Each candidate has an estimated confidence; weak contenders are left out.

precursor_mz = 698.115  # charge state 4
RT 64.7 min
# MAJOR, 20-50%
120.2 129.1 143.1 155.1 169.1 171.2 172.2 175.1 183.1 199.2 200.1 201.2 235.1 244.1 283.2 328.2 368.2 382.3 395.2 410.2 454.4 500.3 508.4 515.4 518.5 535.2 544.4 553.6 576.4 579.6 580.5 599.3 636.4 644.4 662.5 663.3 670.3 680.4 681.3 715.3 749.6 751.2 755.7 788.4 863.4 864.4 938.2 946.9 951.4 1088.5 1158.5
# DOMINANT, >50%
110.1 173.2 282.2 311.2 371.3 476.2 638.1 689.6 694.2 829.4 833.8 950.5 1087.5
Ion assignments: 110.1 imm H, 175.1 y1, 200.1 b2, 328.2 b3, 371.3 y3, 410.2 b4-NH3, 500.3 y4, 544.4 y9 2+, 636.4 y11 2+, 663.3 y5, 749.6 y13 2+, 755.7 y20 3+, 788.4 y21 3+, 833.8 y15 2+, 863.4 y7, 864.4 y7 M+1, 950.5 y8, 951.4 y8 M+1, 1087.5 y9, 1088.5 y9 M+1, 1158.5 y10
Proposed sequence: QAQVVM(+15.99)HDQAPALIIAHSTVYEPVR (almost certain)
Formula: C123H197N35O37S
Intensity explained: 37%
Cleavages seen: 15 of 24
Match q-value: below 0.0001

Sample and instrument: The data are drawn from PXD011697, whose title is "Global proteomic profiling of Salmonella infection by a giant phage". The biological material was derived from Salmonella phage SPN3US. Conditions of this sample: material: cells; medium: M9CA medium with glucose. Digest: trypsin. Instrument | Orbitrap Fusion Lumos. Fragments were measured at unit resolution, so match them within 0.5 m/z.